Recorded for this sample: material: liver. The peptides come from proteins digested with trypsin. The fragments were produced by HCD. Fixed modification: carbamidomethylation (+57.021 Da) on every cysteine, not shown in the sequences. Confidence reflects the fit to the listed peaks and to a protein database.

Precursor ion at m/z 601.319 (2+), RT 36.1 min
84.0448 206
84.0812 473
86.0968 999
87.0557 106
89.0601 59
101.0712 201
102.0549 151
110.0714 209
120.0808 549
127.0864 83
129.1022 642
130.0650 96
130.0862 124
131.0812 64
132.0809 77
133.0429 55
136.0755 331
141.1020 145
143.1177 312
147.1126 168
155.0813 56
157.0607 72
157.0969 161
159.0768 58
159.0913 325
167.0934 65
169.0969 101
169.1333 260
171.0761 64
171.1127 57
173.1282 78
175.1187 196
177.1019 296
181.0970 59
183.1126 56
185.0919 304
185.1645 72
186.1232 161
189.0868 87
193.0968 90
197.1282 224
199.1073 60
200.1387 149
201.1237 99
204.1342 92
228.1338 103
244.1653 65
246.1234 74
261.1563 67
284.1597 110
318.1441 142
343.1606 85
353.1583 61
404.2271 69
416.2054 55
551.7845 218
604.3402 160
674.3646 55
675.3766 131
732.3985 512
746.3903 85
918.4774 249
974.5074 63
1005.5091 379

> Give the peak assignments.
y1 +R = 175.1187; y4 +TGA = 404.2271; y6 +TV = 604.3402; y7 +A = 675.3766; y8 +G = 732.3985; y9 +W = 918.4774; y10 +S = 1005.5091; y11 2+ +P = 551.7845; b2 +VP = 197.1282; b3 +S = 284.1597; a2 = 169.1333; W immonium = 159.0913

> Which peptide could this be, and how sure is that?
VPSWGATVTGAR
Posterior probability: 99%
Also possible: none